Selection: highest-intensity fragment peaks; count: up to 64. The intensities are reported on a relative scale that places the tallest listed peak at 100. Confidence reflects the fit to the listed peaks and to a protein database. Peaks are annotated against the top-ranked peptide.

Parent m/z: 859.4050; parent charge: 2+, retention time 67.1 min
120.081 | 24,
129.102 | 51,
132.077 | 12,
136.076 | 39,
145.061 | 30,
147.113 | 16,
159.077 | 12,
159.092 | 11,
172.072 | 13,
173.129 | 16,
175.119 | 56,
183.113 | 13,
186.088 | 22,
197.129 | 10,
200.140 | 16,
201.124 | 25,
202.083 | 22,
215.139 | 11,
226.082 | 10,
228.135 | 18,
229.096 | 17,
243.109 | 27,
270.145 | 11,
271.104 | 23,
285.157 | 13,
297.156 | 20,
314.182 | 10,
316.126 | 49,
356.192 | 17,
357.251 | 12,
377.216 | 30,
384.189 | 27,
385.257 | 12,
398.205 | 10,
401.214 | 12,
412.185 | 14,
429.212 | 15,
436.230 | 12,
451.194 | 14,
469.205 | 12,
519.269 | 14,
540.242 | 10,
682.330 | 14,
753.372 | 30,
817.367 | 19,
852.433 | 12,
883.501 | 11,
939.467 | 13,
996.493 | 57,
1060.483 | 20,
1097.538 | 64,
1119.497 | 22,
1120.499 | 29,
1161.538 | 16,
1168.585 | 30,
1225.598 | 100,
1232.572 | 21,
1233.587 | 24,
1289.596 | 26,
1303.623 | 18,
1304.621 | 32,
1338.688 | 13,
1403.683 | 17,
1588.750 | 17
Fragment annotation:
| m/z | ion |
|---|---|
| 175.119 | y1 |
| 436.230 | y3 |
| 817.367 | y6 |
| 1060.483 | y9 |
| 1161.538 | y10 |
| 1232.572 | y11 |
| 1289.596 | y12 |
| 145.061 | b2 |
| 202.083 | b3 |
| 316.126 | b4 |
| 429.212 | b5 |
| 519.269 | y4-CH4SO |
| 682.330 | y5-CH4SO |
| 753.372 | y6-CH4SO |
| 852.433 | y7-CH4SO |
| 939.467 | y8-CH4SO |
| 996.493 | y9-CH4SO |
| 1097.538 | y10-CH4SO |
| 1225.598 | y12-CH4SO |
| 1338.688 | y13-CH4SO |
| 412.185 | b5-NH3 |
| 469.205 | b6-NH3 |
| 540.242 | b7-NH3 |
| 401.214 | a5 |
| 229.096 | int GGN |
| 285.157 | int GNL |
| 356.192 | int NLGA |
| 120.081 | imm(F) |
| 136.076 | imm(Y) |
Best hit: SGGNLGATGSVAYM(+15.99)FNR
Posterior probability: 99%
Modified residues: oxidation on M14
Precursor error: +3.8 ppm
Intensity explained: 54%
Bond coverage: 10 of 16
Source protein: Probable transcriptional regulatory protein TDE_1487 (TDE_1487, P62042)
Protein positions: 120-136
Taxon: Treponema denticola
Measured neutral mass: 1716.795 Da
Residues the ladder does not order: S1-G2, G9-V11, A12-M14, F15-N16

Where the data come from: Species of origin: Treponema denticola ATCC 35405. Conditions of this sample: strain: ATCC 35405. Proteolysis: trypsin. Mass spectrometer: Q Exactive. Fragmentation method: HCD.